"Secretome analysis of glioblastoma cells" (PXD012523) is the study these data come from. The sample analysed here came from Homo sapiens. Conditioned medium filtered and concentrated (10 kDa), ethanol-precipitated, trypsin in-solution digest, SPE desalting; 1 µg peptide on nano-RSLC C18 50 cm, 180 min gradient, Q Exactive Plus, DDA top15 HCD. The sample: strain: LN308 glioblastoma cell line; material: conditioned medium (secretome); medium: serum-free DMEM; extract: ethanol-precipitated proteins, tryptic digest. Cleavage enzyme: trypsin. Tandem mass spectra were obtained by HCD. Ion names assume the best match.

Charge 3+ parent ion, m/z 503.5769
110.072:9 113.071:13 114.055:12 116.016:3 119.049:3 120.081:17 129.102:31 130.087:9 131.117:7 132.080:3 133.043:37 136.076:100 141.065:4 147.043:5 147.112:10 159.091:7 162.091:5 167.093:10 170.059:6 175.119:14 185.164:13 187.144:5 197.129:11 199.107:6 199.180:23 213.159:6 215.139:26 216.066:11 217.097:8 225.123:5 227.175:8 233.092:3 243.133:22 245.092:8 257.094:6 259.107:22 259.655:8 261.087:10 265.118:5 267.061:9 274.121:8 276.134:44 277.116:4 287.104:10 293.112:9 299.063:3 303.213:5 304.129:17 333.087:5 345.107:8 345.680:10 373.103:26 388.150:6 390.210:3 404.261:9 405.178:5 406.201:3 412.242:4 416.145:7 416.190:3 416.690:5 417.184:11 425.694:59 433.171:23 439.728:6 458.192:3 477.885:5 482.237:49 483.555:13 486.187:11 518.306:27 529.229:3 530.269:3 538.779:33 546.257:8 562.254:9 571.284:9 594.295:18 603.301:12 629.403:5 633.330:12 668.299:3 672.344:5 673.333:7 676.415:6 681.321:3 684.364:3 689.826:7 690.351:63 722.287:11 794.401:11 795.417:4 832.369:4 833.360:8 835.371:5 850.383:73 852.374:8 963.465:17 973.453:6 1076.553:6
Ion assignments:
- y1 +K, 147.112
- y2 +R, 303.213
- y3 +T, 404.261
- y4 +N, 518.306
- y4++, 259.655
- y5 +D, 633.330
- y6 +G, 690.351
- y6++, 345.680
- y7 +C[+57.0215], 850.383
- y7++, 425.694
- y8 +L, 963.465
- y8++, 482.237
- y9 +L, 1076.553
- y9++, 538.779
- y10++ +E, 603.301
- b1 +[+26.0157]-N, 141.065
- b2 +Y, 304.129
- b3 +E, 433.171
- b4 +L, 546.257
- y1-H2O, 129.102
- y1-NH3, 130.087
- y6-H2O, 672.344
- y7-H2O, 832.369
- y7-NH3, 833.360
- y7-H2O++, 416.690
- y7-NH3++, 417.184
- y9-NH3++, 530.269
- y10-H2O++, 594.295
- b2-NH3, 287.104
- b3-NH3, 416.145
- b4-NH3, 529.229
- a1, 113.071
- a2, 276.134
- a3, 405.178
- internal LL-CO, 199.180
- internal EL-CO, 215.139
- internal EL-H2O, 225.123
- internal LL, 227.175
- internal EL, 243.133
- internal YE-CO, 265.118
- internal LC[+57.0215], 274.121
- internal YE, 293.112
- internal C[+57.0215]GD, 333.087
- immonium C(cam), 133.043
- immonium Y, 136.076
Possible sequences:
#1 [+26.0157]-NYELLC[+57.0215]GDNTRK - 75%